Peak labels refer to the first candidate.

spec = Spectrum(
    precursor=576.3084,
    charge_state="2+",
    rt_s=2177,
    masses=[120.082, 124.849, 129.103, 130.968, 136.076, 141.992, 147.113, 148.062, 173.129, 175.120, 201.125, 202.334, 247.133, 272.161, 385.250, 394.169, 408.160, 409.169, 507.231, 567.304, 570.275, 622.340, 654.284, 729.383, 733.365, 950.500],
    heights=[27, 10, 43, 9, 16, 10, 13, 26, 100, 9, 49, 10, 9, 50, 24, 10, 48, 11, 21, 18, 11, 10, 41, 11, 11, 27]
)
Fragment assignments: 148.062 -> y1, 247.133 -> y2, 394.169 -> y3, 654.284 -> y5, 201.125 -> b2, 272.161 -> b3, 385.250 -> b4, 173.129 -> a2, 567.304 -> p-H2O++, 408.160 -> int. PYM(ox), 507.231 -> int. PYM(ox)V, 136.076 -> Y immonium
Best match: SIALLPYM(ox)VE, probability 99%
Molecular formula: C53H86N10O16S; Mass error: +6.8 ppm; Intensity explained: 66%; Bonds covered: 7 of 9; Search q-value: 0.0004; Organism: Acididesulfobacillus acetoxydans

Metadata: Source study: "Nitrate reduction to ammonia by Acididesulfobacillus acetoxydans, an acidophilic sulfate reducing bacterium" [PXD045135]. The sample under study is from Acididesulfobacillus acetoxydans. Experimental condition: strain: DSM 29876; material: cells; medium: anoxic basal medium with glycerol and yeast extract; time: mid-exponential phase; treatment: sulfate as electron acceptor (20 mM sulfate). Enzymatic digestion was performed using trypsin. Spectra from Orbitrap Exploris 480, fragmentation method HCD.